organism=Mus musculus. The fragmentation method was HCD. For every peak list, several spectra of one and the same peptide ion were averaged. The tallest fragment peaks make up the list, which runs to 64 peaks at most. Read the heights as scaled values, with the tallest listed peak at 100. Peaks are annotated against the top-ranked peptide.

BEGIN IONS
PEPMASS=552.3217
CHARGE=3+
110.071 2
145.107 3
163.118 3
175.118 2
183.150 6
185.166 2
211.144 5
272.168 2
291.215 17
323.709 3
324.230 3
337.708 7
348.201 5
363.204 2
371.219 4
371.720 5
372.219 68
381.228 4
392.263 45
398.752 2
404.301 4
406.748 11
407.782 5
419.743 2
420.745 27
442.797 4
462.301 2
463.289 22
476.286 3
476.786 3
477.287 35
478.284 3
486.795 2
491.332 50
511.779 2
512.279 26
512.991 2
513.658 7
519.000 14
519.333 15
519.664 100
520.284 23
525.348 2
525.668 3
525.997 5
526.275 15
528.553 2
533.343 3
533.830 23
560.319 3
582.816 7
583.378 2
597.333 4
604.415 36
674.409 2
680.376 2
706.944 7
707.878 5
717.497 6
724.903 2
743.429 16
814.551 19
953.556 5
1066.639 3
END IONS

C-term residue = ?
The residue is lysine (K).

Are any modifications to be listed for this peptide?
Yes. To be listed: an iTRAQ 4-plex tag on the N-terminus, an iTRAQ 4-plex tag on K1, phosphorylation on S4 and an iTRAQ 4-plex tag on K10.

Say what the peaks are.
291.215 (y1), 392.263 (y2), 491.332 (y3), 604.415 (y4), 717.497 (y5), 814.551 (y6), 407.782 (y6^2), 674.409 (b3), 337.708 (b3^2), 526.275 (b6^2), 582.816 (b7^2), 743.429 (b4-98), 372.219 (b4-98^2), 420.745 (b5-98^2), 477.287 (b6-98^2), 533.830 (b7-98^2), 519.664 (prec-98^3), 183.150 (internal PL-28), 211.144 (internal PL), 324.230 (internal PLL), 145.107 (tag ion)

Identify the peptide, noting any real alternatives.
(+144.10)-K(+144.10)QES(+79.97)PLLVTK(+144.10) (0.99)